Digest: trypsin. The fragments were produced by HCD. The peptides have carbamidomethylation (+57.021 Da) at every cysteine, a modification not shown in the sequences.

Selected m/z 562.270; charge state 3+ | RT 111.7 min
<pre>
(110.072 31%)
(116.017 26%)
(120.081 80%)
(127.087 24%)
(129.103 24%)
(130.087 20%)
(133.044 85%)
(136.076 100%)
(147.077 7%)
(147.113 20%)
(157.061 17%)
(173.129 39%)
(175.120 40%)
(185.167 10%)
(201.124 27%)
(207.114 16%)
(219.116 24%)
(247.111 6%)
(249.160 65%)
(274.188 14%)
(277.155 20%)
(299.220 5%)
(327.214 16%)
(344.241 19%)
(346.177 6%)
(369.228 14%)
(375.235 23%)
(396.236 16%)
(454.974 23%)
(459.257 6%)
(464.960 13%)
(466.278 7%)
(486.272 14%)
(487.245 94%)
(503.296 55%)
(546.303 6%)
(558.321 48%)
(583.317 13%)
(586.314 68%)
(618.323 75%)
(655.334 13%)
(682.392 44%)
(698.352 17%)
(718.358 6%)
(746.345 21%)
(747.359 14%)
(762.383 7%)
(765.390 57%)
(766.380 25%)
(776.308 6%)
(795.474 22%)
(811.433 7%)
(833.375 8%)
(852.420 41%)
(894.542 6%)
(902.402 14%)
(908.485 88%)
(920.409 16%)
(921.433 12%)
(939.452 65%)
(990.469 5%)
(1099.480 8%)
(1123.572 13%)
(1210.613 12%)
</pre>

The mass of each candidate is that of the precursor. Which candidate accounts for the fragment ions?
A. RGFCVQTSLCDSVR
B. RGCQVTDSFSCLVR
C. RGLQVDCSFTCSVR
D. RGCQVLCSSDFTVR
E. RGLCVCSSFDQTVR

RGLCVCSSFDQTVR (E). Matched b and y ions stand at 2 for A, 2 for B, 3 for C, 3 for D and 15 for E.

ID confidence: 99%
Labelled peaks: imm. F 120.081, imm. C(cam) 133.044, int TV-CO 173.129, y1 175.120, int TV 201.124, y2 274.188, a3 299.220, b3 327.214, y3 375.235, y4-NH3 486.272, b4 487.245, y4 503.296, a5 558.321, b5 586.314, y5 618.323, b6 746.345, y6 765.390, b7 833.375, y7 852.420, b8-H2O 902.402, b8 920.409, y8-H2O 921.433, y8 939.452, y9 1099.480